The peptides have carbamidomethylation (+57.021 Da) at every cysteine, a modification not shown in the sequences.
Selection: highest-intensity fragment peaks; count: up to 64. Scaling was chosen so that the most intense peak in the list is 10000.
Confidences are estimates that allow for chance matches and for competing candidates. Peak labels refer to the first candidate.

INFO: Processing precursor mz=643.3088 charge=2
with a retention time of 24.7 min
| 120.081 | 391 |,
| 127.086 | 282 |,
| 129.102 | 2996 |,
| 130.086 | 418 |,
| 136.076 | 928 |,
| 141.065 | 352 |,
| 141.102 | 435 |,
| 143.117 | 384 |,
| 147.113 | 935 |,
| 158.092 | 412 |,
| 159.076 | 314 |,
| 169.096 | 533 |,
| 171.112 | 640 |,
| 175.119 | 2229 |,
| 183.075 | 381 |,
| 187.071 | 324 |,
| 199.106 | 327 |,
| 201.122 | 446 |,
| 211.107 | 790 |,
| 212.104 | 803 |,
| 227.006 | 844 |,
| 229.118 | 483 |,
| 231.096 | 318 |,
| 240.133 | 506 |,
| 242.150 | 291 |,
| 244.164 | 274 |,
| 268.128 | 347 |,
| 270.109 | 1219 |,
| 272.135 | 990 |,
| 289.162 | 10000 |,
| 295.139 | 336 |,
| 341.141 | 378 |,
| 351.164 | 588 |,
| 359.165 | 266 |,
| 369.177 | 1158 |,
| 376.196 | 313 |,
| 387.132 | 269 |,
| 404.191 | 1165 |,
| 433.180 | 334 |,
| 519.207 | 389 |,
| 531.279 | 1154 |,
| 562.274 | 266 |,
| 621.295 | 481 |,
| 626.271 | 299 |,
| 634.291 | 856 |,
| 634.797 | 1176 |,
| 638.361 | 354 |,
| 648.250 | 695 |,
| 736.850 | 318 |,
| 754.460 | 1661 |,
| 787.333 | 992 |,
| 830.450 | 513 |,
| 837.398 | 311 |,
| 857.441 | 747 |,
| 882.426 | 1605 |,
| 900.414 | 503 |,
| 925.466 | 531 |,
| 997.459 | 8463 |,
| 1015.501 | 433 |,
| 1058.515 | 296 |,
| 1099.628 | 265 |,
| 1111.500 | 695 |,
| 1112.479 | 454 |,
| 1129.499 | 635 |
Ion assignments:
mz,ion
175.119,y1 +R
289.162,y2 +N
404.191,y3 +D
519.207,y4 +D
648.250,y5 +E
211.107,b2 +LN[Ammonia-loss]
268.128,b3 +G
369.177,b4 +T
638.361,b6 +LR
882.426,b8 +ED
997.459,b9 +D
1111.500,b10 +N
158.092,y1-NH3
272.135,y2-NH3
787.333,y6-NH3
900.414,y7-NH3
351.164,b4-H2O
240.133,a3
634.797,precursor-NH3^2+
141.065,GT-H2O internal
159.076,GT internal
Suggested sequence: LN[Ammonia-loss]GTLREDDNR (70%)

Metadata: Species of origin: Homo sapiens. Proteolysis was carried out with trypsin. How were the spectra acquired? On Orbitrap Exploris 480, using HCD.